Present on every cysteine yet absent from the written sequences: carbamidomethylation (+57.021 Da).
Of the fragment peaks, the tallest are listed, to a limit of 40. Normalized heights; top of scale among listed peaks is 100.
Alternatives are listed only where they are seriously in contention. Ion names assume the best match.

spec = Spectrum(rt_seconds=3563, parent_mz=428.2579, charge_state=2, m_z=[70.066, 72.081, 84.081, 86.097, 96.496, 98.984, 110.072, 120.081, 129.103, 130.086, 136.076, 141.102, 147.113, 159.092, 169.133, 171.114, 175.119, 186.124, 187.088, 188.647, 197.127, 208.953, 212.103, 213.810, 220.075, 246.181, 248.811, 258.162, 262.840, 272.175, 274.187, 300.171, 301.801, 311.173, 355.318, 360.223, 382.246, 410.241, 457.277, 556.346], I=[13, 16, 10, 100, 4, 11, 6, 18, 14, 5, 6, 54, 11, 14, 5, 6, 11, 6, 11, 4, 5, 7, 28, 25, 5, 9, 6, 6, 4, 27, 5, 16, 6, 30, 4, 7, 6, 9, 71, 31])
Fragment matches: 147.113 = y1 | 246.181 = y2 | 360.223 = y3 | 457.277 = y4 | 556.346 = y5 | 300.171 = b2 | 129.103 = y1-H2O | 130.086 = y1-NH3 | 272.175 = a2 | 169.133 = int(VP-CO) | 197.127 = int(VP) | 212.103 = int(PN) | 311.173 = int(VPN) | 410.241 = int(VPNV) | 70.066 = Imm-P | 72.081 = Imm-V | 84.081 = Imm-K-NH3 | 86.097 = Imm-L/I | 159.092 = Imm-W
Interpretation: IWVPNVK (confidence 99%)
Modifications: none; Chemical formula: C42H66N10O9; Calculated monoisotopic mass: 854.5014 Da; Matched intensity: 66%; Backbone bonds with an ion: 5 of 6; Order taken from the database: I1-W2

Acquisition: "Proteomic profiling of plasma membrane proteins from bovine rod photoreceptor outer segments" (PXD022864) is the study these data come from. The study covers Bos taurus and Mus musculus. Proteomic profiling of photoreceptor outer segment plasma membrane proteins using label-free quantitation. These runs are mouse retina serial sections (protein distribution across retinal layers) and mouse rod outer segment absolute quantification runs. The sample: material: retina serial section; section number: 2. enzyme=trypsin. Instrument and fragmentation method: Q Exactive HF, HCD.